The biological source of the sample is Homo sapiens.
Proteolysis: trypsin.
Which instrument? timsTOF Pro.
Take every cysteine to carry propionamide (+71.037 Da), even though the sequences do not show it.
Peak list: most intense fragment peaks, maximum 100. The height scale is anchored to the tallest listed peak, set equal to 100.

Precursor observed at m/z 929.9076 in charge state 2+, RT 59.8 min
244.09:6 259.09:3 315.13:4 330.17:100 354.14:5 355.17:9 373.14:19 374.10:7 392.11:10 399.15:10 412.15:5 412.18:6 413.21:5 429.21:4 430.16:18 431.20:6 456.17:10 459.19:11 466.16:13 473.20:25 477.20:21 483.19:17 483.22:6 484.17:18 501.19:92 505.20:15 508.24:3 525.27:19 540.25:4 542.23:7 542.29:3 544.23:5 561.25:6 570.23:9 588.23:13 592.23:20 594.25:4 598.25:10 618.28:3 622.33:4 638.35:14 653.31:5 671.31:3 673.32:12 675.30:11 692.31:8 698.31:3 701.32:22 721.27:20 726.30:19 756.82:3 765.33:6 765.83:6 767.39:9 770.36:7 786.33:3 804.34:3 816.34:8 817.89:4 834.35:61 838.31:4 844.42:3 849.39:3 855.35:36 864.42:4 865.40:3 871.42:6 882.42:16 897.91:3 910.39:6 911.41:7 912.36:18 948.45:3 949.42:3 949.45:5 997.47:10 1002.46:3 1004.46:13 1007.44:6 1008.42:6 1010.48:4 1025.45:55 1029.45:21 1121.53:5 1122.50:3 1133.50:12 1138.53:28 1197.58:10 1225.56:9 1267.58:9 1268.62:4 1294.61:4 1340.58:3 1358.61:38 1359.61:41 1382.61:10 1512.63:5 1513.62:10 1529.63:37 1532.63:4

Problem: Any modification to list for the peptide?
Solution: Yes. What should be reported: oxidation on M14.

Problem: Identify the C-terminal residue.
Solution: Aspartate (D).

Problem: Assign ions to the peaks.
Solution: y3 +PVD (330.17); y4 +M[Oxidation] (477.20); y5 +D (592.23); y6 +E (721.27); y7 +L (834.35); y9 +GI (1004.46); y10 +E (1133.50); y12 +PQ (1358.61); b2 +NE (244.09); b3 +E (373.14); b4 +G (430.16); b5 +A (501.19); b6 +P (598.25); b7 +Q (726.30); b8 +E (855.35); b9 +G (912.36); b10 +I (1025.45); b11 +L (1138.53); b12 +E (1267.58); b13 +D (1382.61); b14 +M[Oxidation] (1529.63); y4-CH4SO (413.21); y4-H2O (459.19); y7-CH4SO (770.36); y7-H2O (816.34); y12-CH4SO (1294.61); y12-H2O (1340.58); b4-H2O (412.15); b5-H2O (483.19); b5-NH3 (484.17); b8-NH3 (838.31); b10-H2O (1007.44); b10-NH3 (1008.42); b14-NH3 (1512.63); a5 (473.20); a7 (698.31); parent-CH4SO(2+) (897.91); internal EE (259.09); internal QEG (315.13); internal EDM[Oxidation]-H2O (374.10); internal EDM[Oxidation] (392.11); internal PQEG (412.18); internal LEDM[Oxidation] (505.20); internal PQEGI (525.27); internal PQEGIL (638.35); y12 13C (1359.61)

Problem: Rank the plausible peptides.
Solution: NEEGAPQEGILEDM[Oxidation]PVD - 99%